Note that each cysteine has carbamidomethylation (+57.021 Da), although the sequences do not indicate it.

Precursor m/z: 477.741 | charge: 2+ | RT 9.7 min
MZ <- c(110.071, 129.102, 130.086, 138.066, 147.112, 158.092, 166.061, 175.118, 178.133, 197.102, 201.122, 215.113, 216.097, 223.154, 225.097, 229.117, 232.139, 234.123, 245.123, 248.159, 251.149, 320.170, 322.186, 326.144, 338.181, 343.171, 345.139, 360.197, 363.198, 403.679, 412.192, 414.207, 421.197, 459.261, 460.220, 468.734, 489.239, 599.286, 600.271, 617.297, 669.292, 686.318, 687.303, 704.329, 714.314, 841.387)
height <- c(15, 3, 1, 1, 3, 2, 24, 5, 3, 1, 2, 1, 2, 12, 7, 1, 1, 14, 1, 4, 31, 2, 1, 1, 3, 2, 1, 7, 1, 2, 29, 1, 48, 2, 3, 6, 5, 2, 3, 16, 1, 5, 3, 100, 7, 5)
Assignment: IHSQEQGR [99%]
Intensity explained: 80% | Bond coverage: 7 of 7 | Taxon: Homo sapiens | Measured neutral mass: 953.467 Da
Fragment ions: 175.118 -> y1 | 232.139 -> y2 | 360.197 -> y3 | 489.239 -> y4 | 245.123 -> y4(2+) | 617.297 -> y5 | 704.329 -> y6 | 841.387 -> y7 | 421.197 -> y7(2+) | 251.149 -> b2 | 338.181 -> b3 | 158.092 -> y1-NH3 | 215.113 -> y2-NH3 | 343.171 -> y3-NH3 | 599.286 -> y5-H2O | 600.271 -> y5-NH3 | 686.318 -> y6-H2O | 687.303 -> y6-NH3 | 412.192 -> y7-H2O(2+) | 320.170 -> b3-H2O | 223.154 -> a2 | 468.734 -> p-H2O(2+) | 197.102 -> internal-HS-CO | 216.097 -> internal-SQ | 225.097 -> internal-HS | 345.139 -> internal-SQE | 110.071 -> imm. H

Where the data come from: In terms of species, the sample is from Homo sapiens. The protein sample was treated with trypsin for digestion. Method used for fragmentation: HCD.